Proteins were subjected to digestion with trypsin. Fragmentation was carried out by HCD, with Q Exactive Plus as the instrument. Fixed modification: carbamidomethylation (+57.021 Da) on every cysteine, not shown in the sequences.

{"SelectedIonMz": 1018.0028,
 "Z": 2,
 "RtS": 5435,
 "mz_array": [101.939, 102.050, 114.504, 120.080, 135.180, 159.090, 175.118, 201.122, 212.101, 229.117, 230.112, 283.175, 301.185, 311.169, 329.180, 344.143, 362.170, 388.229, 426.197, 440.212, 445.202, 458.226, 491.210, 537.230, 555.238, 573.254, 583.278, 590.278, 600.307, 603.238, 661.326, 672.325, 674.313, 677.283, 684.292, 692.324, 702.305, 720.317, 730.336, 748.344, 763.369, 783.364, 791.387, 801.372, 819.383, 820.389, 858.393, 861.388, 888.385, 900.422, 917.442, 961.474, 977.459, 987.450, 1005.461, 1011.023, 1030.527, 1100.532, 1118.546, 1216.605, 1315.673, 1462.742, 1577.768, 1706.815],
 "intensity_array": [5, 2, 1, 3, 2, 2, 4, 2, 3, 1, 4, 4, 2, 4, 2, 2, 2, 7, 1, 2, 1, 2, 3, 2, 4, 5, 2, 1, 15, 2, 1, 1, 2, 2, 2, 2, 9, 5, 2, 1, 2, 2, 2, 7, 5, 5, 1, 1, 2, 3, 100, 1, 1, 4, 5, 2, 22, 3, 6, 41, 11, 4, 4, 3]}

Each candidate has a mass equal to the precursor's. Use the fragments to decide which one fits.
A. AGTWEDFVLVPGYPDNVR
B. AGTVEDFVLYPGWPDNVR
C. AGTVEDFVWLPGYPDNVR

The peptide is AGTVEDFVWLPGYPDNVR (C). How many b and y ions does each candidate match? 8 for A, 14 for B and 20 for C.

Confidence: 0.99
Explained peaks:
| m/z | ion |
|---|---|
| 120.08 | imm(F) |
| 159.09 | imm(W) |
| 175.12 | y1 |
| 201.12 | internal-TV |
| 212.10 | b3-H2O |
| 229.12 | internal-VE |
| 230.11 | b3 |
| 301.19 | a4 |
| 311.17 | b4-H2O |
| 329.18 | b4 |
| 344.14 | internal-VED |
| 362.17 | internal-DFV |
| 388.23 | y3 |
| 426.20 | internal-PDNV |
| 440.21 | b5-H2O |
| 458.23 | b5 |
| 491.21 | internal-VEDF |
| 555.24 | b6-H2O |
| 573.25 | b6 |
| 583.28 | y5-NH3 |
| 600.31 | y5 |
| 692.32 | a7 |
| 702.31 | b7-H2O |
| 720.32 | b7 |
| 763.37 | y6 |
| 791.39 | a8 |
| 801.37 | b8-H2O |
| 819.38 | b8 |
| 820.39 | y7 |
| 900.42 | y8-NH3 |
| 917.44 | y8 |
| 987.45 | b9-H2O |
| 1005.46 | b9 |
| 1030.53 | y9 |
| 1100.53 | b10-H2O |
| 1118.55 | b10 |
| 1216.61 | y10 |
| 1315.67 | y11 |
| 1462.74 | y12 |
| 1577.77 | y13 |
| 1706.82 | y14 |